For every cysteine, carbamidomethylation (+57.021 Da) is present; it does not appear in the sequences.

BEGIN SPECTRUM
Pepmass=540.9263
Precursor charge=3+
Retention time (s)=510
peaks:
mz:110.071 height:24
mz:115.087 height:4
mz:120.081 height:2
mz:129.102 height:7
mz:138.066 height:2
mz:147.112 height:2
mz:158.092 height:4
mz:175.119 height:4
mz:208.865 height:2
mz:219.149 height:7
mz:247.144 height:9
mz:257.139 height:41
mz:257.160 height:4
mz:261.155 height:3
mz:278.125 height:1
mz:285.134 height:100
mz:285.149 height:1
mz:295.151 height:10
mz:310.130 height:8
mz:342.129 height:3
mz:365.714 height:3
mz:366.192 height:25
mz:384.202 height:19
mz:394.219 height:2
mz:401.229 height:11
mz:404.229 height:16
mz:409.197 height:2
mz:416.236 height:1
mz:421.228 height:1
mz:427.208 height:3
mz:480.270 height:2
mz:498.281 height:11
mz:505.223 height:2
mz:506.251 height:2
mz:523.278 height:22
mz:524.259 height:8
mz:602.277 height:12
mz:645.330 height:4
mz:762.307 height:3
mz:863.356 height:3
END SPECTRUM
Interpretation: SRKGSELTCPEDNK (prob. 90%)
Modified residues: only the fixed ones; Chemical formula: C64H109N21O26S; Calculated monoisotopic mass: 1619.7573 Da; Error: -0.2 ppm; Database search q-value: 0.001; Protein match: Filamin-A-interacting protein 1 (FILIP1, Q7Z7B0); Observed mass: 1619.757 Da
Ion assignments: 602.277 y5, 498.281 b5-18, 129.102 y1-18, 645.330 b6, 261.155 y2, 762.307 y6, 863.356 y7, 147.112 y1, 505.223 y4, 421.228 b8-18^2

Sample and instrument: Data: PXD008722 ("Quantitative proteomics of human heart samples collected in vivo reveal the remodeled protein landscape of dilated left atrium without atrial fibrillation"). The analysed material came from Homo sapiens. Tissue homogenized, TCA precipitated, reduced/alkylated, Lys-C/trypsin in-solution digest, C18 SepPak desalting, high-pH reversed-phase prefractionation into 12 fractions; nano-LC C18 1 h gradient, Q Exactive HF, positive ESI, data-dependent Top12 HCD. The sample: material: right atrium biopsy; clinical group: mitral valve regurgitation; fraction: 6. Enzyme: trypsin. Peptide fragmentation: HCD.